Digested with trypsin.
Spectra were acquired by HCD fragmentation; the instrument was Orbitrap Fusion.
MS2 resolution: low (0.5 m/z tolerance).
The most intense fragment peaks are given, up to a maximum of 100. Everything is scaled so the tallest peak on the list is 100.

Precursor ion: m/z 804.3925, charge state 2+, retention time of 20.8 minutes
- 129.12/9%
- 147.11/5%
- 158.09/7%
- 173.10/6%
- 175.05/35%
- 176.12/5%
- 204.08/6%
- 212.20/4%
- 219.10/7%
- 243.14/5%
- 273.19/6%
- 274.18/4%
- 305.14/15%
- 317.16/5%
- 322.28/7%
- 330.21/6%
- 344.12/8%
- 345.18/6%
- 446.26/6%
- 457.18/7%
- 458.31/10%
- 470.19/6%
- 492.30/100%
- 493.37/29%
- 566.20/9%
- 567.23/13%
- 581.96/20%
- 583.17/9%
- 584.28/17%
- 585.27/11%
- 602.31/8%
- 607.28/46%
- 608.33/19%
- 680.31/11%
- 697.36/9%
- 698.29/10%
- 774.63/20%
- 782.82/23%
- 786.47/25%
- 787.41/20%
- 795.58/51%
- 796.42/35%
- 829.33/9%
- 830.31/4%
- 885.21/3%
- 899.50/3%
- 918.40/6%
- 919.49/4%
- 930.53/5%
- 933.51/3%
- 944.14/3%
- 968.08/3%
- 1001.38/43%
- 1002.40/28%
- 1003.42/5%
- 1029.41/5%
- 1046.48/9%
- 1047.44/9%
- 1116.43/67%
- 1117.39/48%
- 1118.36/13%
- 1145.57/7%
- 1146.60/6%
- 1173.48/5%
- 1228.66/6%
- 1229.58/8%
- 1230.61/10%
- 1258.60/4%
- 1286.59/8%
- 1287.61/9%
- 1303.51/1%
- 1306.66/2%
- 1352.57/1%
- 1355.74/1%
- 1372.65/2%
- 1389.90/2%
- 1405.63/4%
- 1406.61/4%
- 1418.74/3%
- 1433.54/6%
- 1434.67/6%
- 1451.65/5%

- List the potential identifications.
  ATGSEVQRGDDGIFR (0.99)

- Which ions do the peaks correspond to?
  y1-NH3 at 158.09, b2 at 173.10, y1 at 175.05, b3-H2O at 212.20, y2-NH3 at 305.14, b4 at 317.16, y2 at 322.28, b5 at 446.26, y4 at 492.30, y4 M+1 at 493.37, y10^2+ at 581.96, y5 at 607.28, y5 M+1 at 608.33, parent-H2O^2+ at 795.58, b8 at 829.33, b8 M+1 at 830.31, y8-NH3 at 918.40, y8-NH3 M+1 at 919.49, b10 at 1001.38, b10 M+1 at 1002.40, y9-NH3 at 1046.48, b11 at 1116.43, b11 M+1 at 1117.39, b12 at 1173.48, a13 at 1258.60, b13 at 1286.59, a14 at 1405.63, b14 at 1433.54, b14 M+1 at 1434.67

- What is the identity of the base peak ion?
  The identity of the m/z 492.30 peak is y4: the last 4 residues (GIFR), charge 1+.

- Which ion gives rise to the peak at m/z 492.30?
  The annotation at m/z 492.30 is y4, which stands for the last 4 residues (GIFR), charge 1+.

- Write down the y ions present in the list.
  y1, y2, y4, y5 and y10.

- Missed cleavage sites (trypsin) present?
  1: after R8.